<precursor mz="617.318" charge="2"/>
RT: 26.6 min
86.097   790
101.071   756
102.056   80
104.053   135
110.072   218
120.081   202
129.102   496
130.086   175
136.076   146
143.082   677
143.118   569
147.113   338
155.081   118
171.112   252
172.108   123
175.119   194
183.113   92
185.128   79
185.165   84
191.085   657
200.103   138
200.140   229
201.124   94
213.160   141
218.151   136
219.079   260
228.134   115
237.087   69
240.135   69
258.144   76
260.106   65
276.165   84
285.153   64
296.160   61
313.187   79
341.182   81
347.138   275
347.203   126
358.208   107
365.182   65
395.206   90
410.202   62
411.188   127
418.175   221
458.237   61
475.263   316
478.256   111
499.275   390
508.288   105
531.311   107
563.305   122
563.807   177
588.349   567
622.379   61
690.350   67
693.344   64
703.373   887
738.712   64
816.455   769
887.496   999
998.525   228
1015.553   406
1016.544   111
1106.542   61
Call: SMQALDIQATR
Estimated confidence: firm
Lower-ranked matches: -
Mods: none
Chemical formula: C50H88N16O18S
Calculated mass: 1232.6183 Da
Matched intensity: 59%
Bond coverage: 9 of 10
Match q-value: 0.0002
Organism: Anaerostipes caccae
Precursor neutral mass: 1232.621 Da
Order not shown by the fragments: S1-M2
Peaks accounted for:
86.097   790 <imm(L/I)>
101.071   756 <imm(Q)>
102.056   80 <?>
104.053   135 <imm(M)>
110.072   218 <?>
120.081   202 <?>
129.102   496 <?>
130.086   175 <?>
136.076   146 <?>
143.082   677 <?>
143.118   569 <?>
147.113   338 <?>
155.081   118 <?>
171.112   252 <?>
172.108   123 <QA-CO internal>
175.119   194 <y1>
183.113   92 <?>
185.128   79 <AL internal>
185.165   84 <?>
191.085   657 <a2>
200.103   138 <QA internal>
200.140   229 <?>
201.124   94 <?>
213.160   141 <?>
218.151   136 <?>
219.079   260 <b2>
228.134   115 <?>
237.087   69 <?>
240.135   69 <?>
258.144   76 <?>
260.106   65 <MQ internal>
276.165   84 <y2>
285.153   64 <?>
296.160   61 <?>
313.187   79 <QAL internal>
341.182   81 <?>
347.138   275 <b3>
347.203   126 <y3>
358.208   107 <?>
365.182   65 <?>
395.206   90 <?>
410.202   62 <?>
411.188   127 <?>
418.175   221 <b4>
458.237   61 <y4-NH3>
475.263   316 <y4>
478.256   111 <?>
499.275   390 <y9-H2O++>
508.288   105 <?>
531.311   107 <?>
563.305   122 <?>
563.807   177 <?>
588.349   567 <y5>
622.379   61 <?>
690.350   67 <?>
693.344   64 <?>
703.373   887 <y6>
738.712   64 <?>
816.455   769 <y7>
887.496   999 <y8>
998.525   228 <y9-NH3>
1015.553   406 <y9>
1016.544   111 <?>
1106.542   61 <?>

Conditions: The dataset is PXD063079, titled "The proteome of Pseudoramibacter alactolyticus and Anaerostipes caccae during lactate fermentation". The study covers Anaerostipes caccae and Pseudoramibacter alactolyticus. Sample conditions: material: cells; time: mid-exponential phase. Enzymatic digestion was performed using trypsin. The instrument in this experiment was Q Exactive; ions were fragmented by HCD.